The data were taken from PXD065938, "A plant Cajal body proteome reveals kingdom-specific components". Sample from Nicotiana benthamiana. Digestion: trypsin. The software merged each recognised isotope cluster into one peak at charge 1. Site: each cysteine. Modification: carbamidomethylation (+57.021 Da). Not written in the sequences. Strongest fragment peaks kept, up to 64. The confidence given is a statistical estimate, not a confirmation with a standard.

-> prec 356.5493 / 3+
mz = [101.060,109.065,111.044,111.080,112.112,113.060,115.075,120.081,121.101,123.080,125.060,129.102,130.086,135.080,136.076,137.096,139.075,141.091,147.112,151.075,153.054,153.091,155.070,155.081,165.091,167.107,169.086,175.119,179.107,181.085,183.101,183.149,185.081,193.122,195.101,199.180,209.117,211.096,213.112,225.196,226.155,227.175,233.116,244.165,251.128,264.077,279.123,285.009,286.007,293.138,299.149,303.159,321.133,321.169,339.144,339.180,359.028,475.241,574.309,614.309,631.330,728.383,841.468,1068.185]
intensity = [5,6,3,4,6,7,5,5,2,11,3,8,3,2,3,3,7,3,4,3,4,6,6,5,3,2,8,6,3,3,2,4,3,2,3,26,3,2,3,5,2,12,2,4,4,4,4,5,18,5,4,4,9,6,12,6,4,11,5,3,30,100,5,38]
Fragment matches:
m/z 136.076: immonium Y
m/z 155.081: PG internal
m/z 175.119: y1
m/z 199.180: a2
m/z 227.175: b2
m/z 475.241: y3
m/z 574.309: y4
m/z 614.309: y5-17
m/z 631.330: y5
m/z 728.383: y6
m/z 841.468: y7
Suggested sequence: LLLPGVYHR, firm, 99%
Modified residues: none
Monoisotopic mass: 1066.6287 Da
Error: -2.5 ppm
Matched intensity: 42%
Backbone bonds with an ion: 6 of 8
Measured neutral mass: 1066.626 Da
Order not shown by the fragments: Y7-H8